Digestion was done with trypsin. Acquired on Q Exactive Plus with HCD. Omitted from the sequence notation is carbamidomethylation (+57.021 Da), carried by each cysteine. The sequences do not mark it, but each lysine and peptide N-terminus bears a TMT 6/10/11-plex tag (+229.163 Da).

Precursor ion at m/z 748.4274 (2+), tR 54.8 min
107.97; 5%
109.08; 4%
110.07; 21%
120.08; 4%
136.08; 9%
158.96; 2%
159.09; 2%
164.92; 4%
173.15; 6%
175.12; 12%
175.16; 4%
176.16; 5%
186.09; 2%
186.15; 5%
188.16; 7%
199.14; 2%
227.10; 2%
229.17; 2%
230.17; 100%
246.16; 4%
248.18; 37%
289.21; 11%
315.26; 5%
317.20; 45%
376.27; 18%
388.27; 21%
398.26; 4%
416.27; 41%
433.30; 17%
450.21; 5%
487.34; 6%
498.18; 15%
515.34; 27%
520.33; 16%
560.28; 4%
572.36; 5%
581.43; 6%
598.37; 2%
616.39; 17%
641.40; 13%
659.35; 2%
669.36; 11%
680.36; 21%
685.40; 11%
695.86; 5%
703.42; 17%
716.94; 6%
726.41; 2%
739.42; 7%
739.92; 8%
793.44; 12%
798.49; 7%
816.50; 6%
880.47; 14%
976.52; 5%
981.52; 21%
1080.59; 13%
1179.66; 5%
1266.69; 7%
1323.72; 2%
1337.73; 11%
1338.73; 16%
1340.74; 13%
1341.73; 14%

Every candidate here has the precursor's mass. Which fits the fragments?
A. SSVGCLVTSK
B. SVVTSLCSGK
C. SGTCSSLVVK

It's B: SVVTSLCSGK.

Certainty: near certain, 99%
Marked peaks: 376.27 is y1+, 433.30 is y2+, 520.33 is y3+, 680.36 is y4+, 793.44 is y5+, 880.47 is y6+, 981.52 is y7+, 1080.59 is y8+, 1179.66 is y9+, 317.20 is b1+, 416.27 is b2+, 515.34 is b3+, 616.39 is b4+, 703.42 is b5+, 816.50 is b6+, 976.52 is b7+, 398.26 is b2-H2O+, 598.37 is b4-H2O+, 685.40 is b5-H2O+, 798.49 is b6-H2O+, 289.21 is a1+, 388.27 is a2+, 487.34 is a3+, 739.42 is parent-H2O++, 199.14 is internal-VV, 230.17 is tag ion, 739.92 is parent-H2O++ 13C